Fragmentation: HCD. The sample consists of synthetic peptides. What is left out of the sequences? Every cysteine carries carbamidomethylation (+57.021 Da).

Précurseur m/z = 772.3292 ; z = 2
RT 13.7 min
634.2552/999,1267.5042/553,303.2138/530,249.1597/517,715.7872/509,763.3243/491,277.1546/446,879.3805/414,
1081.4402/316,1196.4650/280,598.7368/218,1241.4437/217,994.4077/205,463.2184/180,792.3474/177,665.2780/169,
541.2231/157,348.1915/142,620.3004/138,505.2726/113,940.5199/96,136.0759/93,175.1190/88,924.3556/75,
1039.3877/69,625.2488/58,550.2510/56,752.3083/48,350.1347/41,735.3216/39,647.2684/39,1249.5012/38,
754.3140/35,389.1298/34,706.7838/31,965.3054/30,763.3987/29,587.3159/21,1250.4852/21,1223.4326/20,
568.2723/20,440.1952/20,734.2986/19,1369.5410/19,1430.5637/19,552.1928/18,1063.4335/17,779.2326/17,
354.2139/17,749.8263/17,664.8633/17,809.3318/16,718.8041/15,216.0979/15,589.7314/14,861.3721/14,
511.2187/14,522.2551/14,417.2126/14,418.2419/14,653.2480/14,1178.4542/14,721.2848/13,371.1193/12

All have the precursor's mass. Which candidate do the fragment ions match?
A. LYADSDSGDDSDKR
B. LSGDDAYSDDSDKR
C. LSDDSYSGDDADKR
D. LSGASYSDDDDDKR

A. Matched ions (b and y): 29 for A, 13 for B, 7 for C and 8 for D.

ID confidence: 99%
Peak identities: y1 (175.1190), y2 (303.2138), y3 (418.2419), y4 (505.2726), y5 (620.3004), y6 (735.3216), y7 (792.3474), y8 (879.3805), y8^2+ (440.1952), y9 (994.4077), y10 (1081.4402), y10^2+ (541.2231), y11 (1196.4650), y11^2+ (598.7368), y12 (1267.5042), y12^2+ (634.2552), y13 (1430.5637), y13^2+ (715.7872), b2 (277.1546), b3 (348.1915), b4 (463.2184), b5 (550.2510), b6 (665.2780), b7 (752.3083), b8 (809.3318), b9 (924.3556), b10 (1039.3877), b12 (1241.4437), b13 (1369.5410), y8-H2O (861.3721), y10-H2O (1063.4335), y11-H2O (1178.4542), y11-H2O^2+ (589.7314), y12-H2O (1249.5012), y12-NH3 (1250.4852), y12-H2O^2+ (625.2488), y13-H2O^2+ (706.7838), b6-H2O (647.2684), b7-H2O (734.2986), b12-H2O (1223.4326), a2 (249.1597), a5 (522.2551), prec-H2O^2+ (763.3243), internal-YAD (350.1347), internal-ADSD (389.1298), immonium Y (136.0759)